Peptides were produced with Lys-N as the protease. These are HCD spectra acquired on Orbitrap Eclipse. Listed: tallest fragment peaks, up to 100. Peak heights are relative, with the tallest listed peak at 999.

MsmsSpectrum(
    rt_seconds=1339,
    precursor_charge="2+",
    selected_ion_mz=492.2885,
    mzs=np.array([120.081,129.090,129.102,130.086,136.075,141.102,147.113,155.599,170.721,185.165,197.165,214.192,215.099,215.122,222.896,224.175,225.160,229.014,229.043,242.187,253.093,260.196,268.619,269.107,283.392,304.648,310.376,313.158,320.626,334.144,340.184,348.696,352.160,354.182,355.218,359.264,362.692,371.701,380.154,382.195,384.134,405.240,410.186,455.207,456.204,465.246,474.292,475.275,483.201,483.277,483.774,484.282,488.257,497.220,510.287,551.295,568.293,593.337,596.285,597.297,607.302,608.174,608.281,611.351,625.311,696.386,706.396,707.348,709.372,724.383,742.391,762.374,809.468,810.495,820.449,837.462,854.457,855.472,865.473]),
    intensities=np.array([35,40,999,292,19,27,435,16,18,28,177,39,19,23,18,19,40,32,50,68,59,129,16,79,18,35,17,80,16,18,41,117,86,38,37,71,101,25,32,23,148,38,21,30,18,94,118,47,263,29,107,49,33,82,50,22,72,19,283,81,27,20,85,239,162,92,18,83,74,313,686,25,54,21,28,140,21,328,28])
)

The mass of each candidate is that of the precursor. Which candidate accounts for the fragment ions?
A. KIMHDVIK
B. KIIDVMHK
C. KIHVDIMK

It's A: KIMHDVIK.

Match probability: 0.99
Ion assignments: 129.102 [y1-H2O], 742.391 [y6], 147.113 [y1], 855.472 [y7], 724.383 [b6], 130.086 [y1-NH3], 483.201 [internal-MHDV], 611.351 [y5], 625.311 [b5], 384.134 [internal-MHD], 837.462 [b7], 260.196 [y2], 474.292 [y4], 483.774 [prec-NH3^2], 362.692 [b6^2], 465.246 [internal-HDVI], 696.386 [a6], 352.160 [internal-HDV], 608.281 [b5-NH3], 707.348 [b6-NH3], 497.220 [internal-IMHD], 313.158 [b5^2], 269.107 [internal-MH], 359.264 [y3], 242.187 [b2], 253.093 [internal-HD], 809.468 [a7], 510.287 [b4], 225.160 [b2-NH3], 214.192 [a2], 354.182 [b6-NH3^2], 355.218 [b3-H2O], 304.648 [b5-NH3^2], 483.277 [prec-H2O^2], 820.449 [b7-NH3], 607.302 [b5-H2O], 371.701 [y6^2], 224.175 [b2-H2O], 593.337 [y5-H2O]